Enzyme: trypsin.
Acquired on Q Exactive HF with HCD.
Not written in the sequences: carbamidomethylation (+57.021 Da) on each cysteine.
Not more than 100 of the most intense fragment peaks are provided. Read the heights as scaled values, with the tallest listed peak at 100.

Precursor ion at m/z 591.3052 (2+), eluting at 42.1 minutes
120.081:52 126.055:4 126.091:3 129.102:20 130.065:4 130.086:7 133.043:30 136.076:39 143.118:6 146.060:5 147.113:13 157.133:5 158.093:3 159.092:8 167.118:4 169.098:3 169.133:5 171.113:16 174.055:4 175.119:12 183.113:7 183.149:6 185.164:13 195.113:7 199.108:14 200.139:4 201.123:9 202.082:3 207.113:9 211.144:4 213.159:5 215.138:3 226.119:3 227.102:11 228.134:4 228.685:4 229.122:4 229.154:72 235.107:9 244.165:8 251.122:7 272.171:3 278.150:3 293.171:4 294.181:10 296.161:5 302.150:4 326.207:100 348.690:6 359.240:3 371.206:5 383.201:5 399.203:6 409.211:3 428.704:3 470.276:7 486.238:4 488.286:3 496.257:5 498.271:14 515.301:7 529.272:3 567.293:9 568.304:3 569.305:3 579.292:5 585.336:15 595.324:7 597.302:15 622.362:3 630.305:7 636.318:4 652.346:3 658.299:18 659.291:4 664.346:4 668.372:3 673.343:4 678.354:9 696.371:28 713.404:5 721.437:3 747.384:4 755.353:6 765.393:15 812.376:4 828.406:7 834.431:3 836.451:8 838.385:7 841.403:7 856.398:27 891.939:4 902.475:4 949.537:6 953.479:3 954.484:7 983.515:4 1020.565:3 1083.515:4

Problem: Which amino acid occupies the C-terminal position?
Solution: Leucine or isoleucine [L/I].

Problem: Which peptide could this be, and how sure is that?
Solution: TPPPGFVCPPL
Conf.: near certain, 99%

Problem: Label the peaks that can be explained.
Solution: F immonium (120.08), C(cam) immonium (133.04), a2 (171.11), b2 (199.11), y2-H2O (211.14), y2 (229.15), b3-H2O (278.15), b3 (296.16), int. PGF (302.15), y3 (326.21), int. PPGF (399.20), y4 (486.24), int. PPPGF (496.26), int. PPGFV (498.27), a6 (569.31), b6-H2O (579.29), int. PPPGFV (595.32), b6 (597.30), int. PPGFVC (658.30), a7 (668.37), b7-H2O (678.35), b7 (696.37), a8 (828.41), b8-H2O (838.39), b8 (856.40)